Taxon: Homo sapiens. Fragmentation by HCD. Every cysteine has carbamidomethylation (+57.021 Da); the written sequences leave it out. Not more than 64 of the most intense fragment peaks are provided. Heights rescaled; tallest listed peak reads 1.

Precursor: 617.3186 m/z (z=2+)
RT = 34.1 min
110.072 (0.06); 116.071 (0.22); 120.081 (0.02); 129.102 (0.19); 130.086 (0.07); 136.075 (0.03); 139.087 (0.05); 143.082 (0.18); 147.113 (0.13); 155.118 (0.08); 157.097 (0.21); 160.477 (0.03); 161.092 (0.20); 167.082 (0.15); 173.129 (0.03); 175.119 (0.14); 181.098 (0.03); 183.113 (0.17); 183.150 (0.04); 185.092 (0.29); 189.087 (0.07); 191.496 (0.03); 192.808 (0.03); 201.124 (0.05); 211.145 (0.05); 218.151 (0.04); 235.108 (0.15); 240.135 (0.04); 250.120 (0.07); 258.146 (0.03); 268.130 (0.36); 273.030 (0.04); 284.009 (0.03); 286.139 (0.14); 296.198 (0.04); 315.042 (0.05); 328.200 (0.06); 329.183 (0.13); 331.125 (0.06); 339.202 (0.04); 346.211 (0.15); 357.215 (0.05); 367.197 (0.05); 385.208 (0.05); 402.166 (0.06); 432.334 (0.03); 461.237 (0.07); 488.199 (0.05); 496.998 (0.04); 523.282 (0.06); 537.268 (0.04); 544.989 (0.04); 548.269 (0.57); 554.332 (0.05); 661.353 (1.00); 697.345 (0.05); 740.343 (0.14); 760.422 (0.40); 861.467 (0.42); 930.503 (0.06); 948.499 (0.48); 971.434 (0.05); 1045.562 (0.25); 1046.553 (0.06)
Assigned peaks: 147.113 = y(1) | 218.151 = y(2) | 346.211 = y(3) | 461.237 = y(4) | 548.269 = y(5) | 661.353 = y(6) | 760.422 = y(7) | 861.467 = y(8) | 948.499 = y(9) | 1045.562 = y(10) | 523.282 = y(10)^2 | 189.087 = b(2) | 286.139 = b(3) | 129.102 = y(1)-18 | 130.086 = y(1)-17 | 201.124 = y(2)-17 | 328.200 = y(3)-18 | 329.183 = y(3)-17 | 268.130 = b(3)-18 | 161.092 = a(2) | 258.146 = a(3) | 157.097 = internal-PS-28 | 167.082 = internal-PS-18 | 185.092 = internal-PS | 331.125 = internal-SDQ | 385.208 = internal-PSTV | 402.166 = internal-SDQA
Rank 1: STPSTVLSDQAK
Confidence: almost certain
Theoretical neutral mass: 1232.6248 Da
Intensity explained: 71%
Cleavages seen: 10 of 11
Source protein: Kelch-like protein 22 (KLHL22, Q53GT1)
Residues whose order the peaks leave open: S1-T2